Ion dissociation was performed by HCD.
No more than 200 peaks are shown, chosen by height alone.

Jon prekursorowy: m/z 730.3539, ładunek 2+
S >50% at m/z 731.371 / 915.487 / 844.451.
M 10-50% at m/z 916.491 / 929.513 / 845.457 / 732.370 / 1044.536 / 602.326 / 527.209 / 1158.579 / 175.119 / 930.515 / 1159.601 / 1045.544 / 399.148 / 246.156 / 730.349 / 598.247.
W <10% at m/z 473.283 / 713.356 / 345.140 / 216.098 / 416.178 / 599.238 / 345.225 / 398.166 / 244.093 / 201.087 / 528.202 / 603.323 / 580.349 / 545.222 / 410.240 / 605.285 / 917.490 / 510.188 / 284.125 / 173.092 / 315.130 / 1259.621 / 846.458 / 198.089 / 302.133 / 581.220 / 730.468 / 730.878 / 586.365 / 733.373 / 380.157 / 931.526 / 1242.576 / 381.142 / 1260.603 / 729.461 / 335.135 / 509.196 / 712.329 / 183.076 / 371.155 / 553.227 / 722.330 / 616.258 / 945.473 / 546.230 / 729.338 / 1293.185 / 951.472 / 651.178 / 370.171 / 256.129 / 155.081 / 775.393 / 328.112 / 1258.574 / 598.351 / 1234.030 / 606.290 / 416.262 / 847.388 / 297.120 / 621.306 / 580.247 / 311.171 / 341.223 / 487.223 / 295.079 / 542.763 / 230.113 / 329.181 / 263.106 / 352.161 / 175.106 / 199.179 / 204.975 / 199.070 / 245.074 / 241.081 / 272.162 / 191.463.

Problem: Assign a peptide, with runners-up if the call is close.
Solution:
- EATNEAIEEQVAR [99%]

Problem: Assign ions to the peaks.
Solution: y8+ = 915.487, y7+ = 844.451, y8+ iso1 = 916.491, y7+ iso1 = 845.457, y9+ = 1044.536, y5+ = 602.326, b5-H2O+ = 527.209, y10+ = 1158.579, y1+ = 175.119, y9+ iso1 = 1045.544, b4-NH3+ = 399.148, y2+ = 246.156, b6-H2O+ = 598.247, y4+ = 473.283, y6-H2O+ = 713.356, internal TNE = 345.140, internal TN = 216.098, b4+ = 416.178, y3+ = 345.225, b4-H2O+ = 398.166, internal NE = 244.093, b2+ = 201.087, b5+ = 545.222, y8+ iso2 = 917.490, b3-H2O+ = 284.125, a2+ = 173.092, internal NEA = 315.130, y11+ = 1259.621, y7+ iso2 = 846.458, internal TN-H2O = 198.089, b3+ = 302.133, b2-H2O+ = 183.076, b6+ = 616.258, b5+ iso1 = 546.230, internal NEA-H2O = 297.120, y11-H2O++ = 621.306